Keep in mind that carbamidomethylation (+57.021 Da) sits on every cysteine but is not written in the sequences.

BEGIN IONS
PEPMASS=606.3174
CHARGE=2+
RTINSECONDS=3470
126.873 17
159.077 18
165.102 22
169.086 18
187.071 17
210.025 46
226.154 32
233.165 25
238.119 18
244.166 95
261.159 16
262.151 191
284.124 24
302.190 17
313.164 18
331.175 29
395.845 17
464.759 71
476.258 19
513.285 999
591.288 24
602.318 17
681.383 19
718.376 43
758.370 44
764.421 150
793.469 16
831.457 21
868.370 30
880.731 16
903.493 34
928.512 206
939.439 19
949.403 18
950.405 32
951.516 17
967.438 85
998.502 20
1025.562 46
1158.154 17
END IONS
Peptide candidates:
1. DAPPIEVIDSR | very high
Molecular formula: C52H86N14O19; Backbone bonds with an ion: 5 of 10; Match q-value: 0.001; From protein: DegV family protein (degV, A0A916KLX6); Protein positions: 109-119; Taxon: Dehalococcoides mccartyi; Neutral mass: 1210.620 Da; Order taken from the database: D1-A2, E6-D9, S10-R11
Assignments:
a2	159.077
b2	187.071
y2	262.151
b3	284.124
y8²⁺	464.759
y9²⁺	513.285
y6	718.376
y7	831.457
y8	928.512
y9	1025.562

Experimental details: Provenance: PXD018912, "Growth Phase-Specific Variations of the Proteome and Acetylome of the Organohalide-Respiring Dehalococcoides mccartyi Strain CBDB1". Origin (species): Dehalococcoides mccartyi CBDB1. The study examines how the proteome and the lysine acetylome of the organohalide-respiring bacterium Dehalococcoides mccartyi strain CBDB1 change across growth phases when it grows on 1,2,3-trichlorobenzene. Triplicate cultures were harvested in exponential and stationary phase. A second experiment also covered the inoculum and a control culture without electron acceptor, alongside transcript quantification of reductive dehalogenase genes. Sample conditions: strain: CBDB1; material: cells; medium: carbonate-buffered synthetic medium with acetate, hydrogen and 1,2,3-trichlorobenzene. Digest: trypsin.